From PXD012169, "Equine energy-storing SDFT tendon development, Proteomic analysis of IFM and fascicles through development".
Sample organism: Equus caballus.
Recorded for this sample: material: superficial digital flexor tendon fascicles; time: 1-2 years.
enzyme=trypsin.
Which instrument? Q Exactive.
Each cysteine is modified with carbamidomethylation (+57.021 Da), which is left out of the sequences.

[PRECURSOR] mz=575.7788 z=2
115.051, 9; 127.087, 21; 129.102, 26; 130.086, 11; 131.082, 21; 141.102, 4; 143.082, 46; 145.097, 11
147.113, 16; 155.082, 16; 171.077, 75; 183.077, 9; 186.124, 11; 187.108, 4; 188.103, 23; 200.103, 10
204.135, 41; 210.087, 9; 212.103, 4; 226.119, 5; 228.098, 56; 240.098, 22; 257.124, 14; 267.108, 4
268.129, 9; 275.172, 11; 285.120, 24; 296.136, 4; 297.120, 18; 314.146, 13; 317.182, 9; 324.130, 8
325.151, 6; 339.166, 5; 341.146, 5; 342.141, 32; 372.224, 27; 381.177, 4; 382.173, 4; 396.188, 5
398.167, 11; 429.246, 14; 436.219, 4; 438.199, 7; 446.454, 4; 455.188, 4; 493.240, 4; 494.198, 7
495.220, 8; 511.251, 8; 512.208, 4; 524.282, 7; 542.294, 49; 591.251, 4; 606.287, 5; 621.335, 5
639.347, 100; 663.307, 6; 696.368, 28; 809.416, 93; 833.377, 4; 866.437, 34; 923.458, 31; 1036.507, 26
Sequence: GGP(+15.99)GGP(+15.99)GPP(+15.99)GPAGK (confidence 90%)
Calculated monoisotopic mass: 1149.5415 Da; Precursor error: +1.4 ppm; Share of listed intensity explained: 85%; Bonds covered: 12 of 13; From protein: Collagen type III alpha 1 chain (COL3A1, A0A9L0T3T3); Position in protein: 594-607; Taxon: Equus caballus
Assigned peaks: 115.051 (b2), 127.087 (internal GP-CO), 129.102 (y1-H2O), 130.086 (y1-NH3), 143.082 (internal GP(+15.99)-CO), 147.113 (y1), 155.082 (internal GP), 171.077 (internal GP(+15.99)), 186.124 (y2-H2O), 187.108 (y2-NH3), 200.103 (a3), 204.135 (y2), 210.087 (b3-H2O), 226.119 (internal GPA), 228.098 (b3), 257.124 (a4), 267.108 (b4-H2O), 268.129 (internal P(+15.99)GP), 275.172 (y3), 285.120 (b4), 314.146 (a5), 324.130 (b5-H2O), 325.151 (internal GP(+15.99)GP), 339.166 (internal P(+15.99)GPA), 341.146 (internal P(+15.99)GGP(+15.99)), 342.141 (b5), 372.224 (y4), 381.177 (internal P(+15.99)GPP(+15.99)), 396.188 (internal P(+15.99)GPAG), 398.167 (internal P(+15.99)GGP(+15.99)G), 429.246 (y5), 436.219 (internal PP(+15.99)GPA), 438.199 (internal P(+15.99)GPP(+15.99)G), 455.188 (b6), 493.240 (internal PP(+15.99)GPAG), 494.198 (b7-H2O), 495.220 (internal P(+15.99)GGP(+15.99)GP), 512.208 (b7), 542.294 (y6), 591.251 (b8-H2O), 639.347 (y7), 696.368 (y8), 809.416 (y9), 866.437 (y10), 923.458 (y11), 1036.507 (y12)